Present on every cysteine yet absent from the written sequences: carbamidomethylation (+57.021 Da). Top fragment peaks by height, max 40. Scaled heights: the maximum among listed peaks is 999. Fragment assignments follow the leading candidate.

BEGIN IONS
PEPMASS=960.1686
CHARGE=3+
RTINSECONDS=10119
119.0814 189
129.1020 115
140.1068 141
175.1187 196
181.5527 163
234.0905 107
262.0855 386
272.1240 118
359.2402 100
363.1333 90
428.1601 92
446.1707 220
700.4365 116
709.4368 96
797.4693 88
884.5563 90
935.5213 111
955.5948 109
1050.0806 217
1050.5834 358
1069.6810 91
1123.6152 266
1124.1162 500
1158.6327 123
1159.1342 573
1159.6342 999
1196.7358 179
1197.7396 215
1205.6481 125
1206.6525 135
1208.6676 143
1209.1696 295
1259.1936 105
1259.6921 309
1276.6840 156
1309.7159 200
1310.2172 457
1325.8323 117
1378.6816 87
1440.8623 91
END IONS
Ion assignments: [(175.1187, "y1"), (234.0905, "a2"), (262.0855, "b2"), (359.2402, "y3"), (363.1333, "b3"), (446.1707, "b4-H2O"), (700.4365, "y6"), (884.5563, "y7"), (955.5948, "y8"), (1158.6327, "y21^2"), (1196.7358, "y11"), (1197.7396, "y11+i")]
Interpretation: TCTTVAFTQVNSEDKGALAK[Propionyl]LVEAIR (35%); alternatively none of these (65%)
Measured neutral mass: 2877.484 Da

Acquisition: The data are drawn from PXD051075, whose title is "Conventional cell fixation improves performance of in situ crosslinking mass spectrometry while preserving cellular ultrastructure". The study covers Escherichia coli and Homo sapiens. Recorded for this sample: strain: A549; material: cells; treatment: 4% formaldehyde fixation; dose: 1 mM labeling reagent; time: 30 min labeling; medium: Ham's F-12K with 10% FBS. Digestion of the proteins employed trypsin. Instrument: Orbitrap Eclipse (fragmentation by HCD).